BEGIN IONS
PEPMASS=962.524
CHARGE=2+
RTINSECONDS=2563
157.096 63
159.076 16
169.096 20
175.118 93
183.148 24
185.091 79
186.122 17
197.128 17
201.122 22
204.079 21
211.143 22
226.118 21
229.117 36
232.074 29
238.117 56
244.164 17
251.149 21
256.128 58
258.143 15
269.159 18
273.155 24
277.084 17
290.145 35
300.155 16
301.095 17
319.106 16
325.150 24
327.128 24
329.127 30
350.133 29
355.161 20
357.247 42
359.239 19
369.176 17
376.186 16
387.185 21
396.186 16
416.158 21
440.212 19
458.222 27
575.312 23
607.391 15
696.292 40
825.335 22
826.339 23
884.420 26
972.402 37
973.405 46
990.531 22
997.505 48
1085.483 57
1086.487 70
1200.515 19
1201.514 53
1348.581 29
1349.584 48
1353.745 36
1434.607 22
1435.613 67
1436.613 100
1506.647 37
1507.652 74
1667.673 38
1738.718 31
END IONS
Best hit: TGIDAISFDVANIHLPIK (very likely)
Modifications: none | Explained intensity: 10% | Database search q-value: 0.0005 | From protein: Hydroxymethylglutaryl-CoA synthase (Fjoh_0678, A5FM54) | Residues: 3-20 | Protein's organism: Flavobacterium johnsoniae
What each peak is: 159.076 b2, 244.164 a3, 357.247 y3, 369.176 b4-H2O, 387.185 b4, 440.212 b5-H2O, 458.222 b5, 607.391 y5, 1353.745 y12

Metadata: Material from Flavobacterium johnsoniae UW101 was analysed. Recorded for this sample: strain: UW101; material: soluble fraction; extract: SDS-PAGE gel bands, trypsin digest. The proteins were cleaved with trypsin. Spectrometer: Orbitrap Fusion Lumos.